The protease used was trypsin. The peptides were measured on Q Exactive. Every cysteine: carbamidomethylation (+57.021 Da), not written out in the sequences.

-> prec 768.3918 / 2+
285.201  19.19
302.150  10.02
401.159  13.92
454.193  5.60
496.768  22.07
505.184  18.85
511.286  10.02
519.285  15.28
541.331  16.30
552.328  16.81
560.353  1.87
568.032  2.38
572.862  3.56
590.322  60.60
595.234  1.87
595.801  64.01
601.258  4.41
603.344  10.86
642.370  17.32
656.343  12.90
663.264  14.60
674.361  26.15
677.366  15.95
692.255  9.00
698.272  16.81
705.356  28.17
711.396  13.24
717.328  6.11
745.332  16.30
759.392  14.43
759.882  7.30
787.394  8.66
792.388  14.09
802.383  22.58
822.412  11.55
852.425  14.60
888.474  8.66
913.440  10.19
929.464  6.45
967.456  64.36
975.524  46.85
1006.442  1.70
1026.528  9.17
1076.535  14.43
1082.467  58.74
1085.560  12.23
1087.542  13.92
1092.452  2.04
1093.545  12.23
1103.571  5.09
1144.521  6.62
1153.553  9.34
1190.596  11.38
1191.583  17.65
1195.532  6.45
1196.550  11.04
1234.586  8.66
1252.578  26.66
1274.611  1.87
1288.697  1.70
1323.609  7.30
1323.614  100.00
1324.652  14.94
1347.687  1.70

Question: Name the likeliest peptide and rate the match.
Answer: VLAGLDDFDAGSISR
ID confidence: very strong

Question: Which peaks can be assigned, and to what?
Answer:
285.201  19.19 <?>
302.150  10.02 <?>
401.159  13.92 <?>
454.193  5.60 <?>
496.768  22.07 <?>
505.184  18.85 <?>
511.286  10.02 <?>
519.285  15.28 <y5>
541.331  16.30 <?>
552.328  16.81 <?>
560.353  1.87 <?>
568.032  2.38 <?>
572.862  3.56 <?>
590.322  60.60 <y6>
595.234  1.87 <?>
595.801  64.01 <?>
601.258  4.41 <?>
603.344  10.86 <?>
642.370  17.32 <?>
656.343  12.90 <?>
663.264  14.60 <?>
674.361  26.15 <?>
677.366  15.95 <?>
692.255  9.00 <?>
698.272  16.81 <?>
705.356  28.17 <y7>
711.396  13.24 <?>
717.328  6.11 <?>
745.332  16.30 <?>
759.392  14.43 <parent-H2O++>
759.882  7.30 <parent-NH3++>
787.394  8.66 <?>
792.388  14.09 <?>
802.383  22.58 <?>
822.412  11.55 <?>
852.425  14.60 <y8>
888.474  8.66 <?>
913.440  10.19 <?>
929.464  6.45 <?>
967.456  64.36 <y9>
975.524  46.85 <?>
1006.442  1.70 <?>
1026.528  9.17 <?>
1076.535  14.43 <?>
1082.467  58.74 <y10>
1085.560  12.23 <?>
1087.542  13.92 <?>
1092.452  2.04 <?>
1093.545  12.23 <?>
1103.571  5.09 <?>
1144.521  6.62 <?>
1153.553  9.34 <?>
1190.596  11.38 <?>
1191.583  17.65 <?>
1195.532  6.45 <?>
1196.550  11.04 <?>
1234.586  8.66 <y12-H2O>
1252.578  26.66 <y12>
1274.611  1.87 <b13>
1288.697  1.70 <?>
1323.609  7.30 <?>
1323.614  100.00 <y13>
1324.652  14.94 <?>
1347.687  1.70 <?>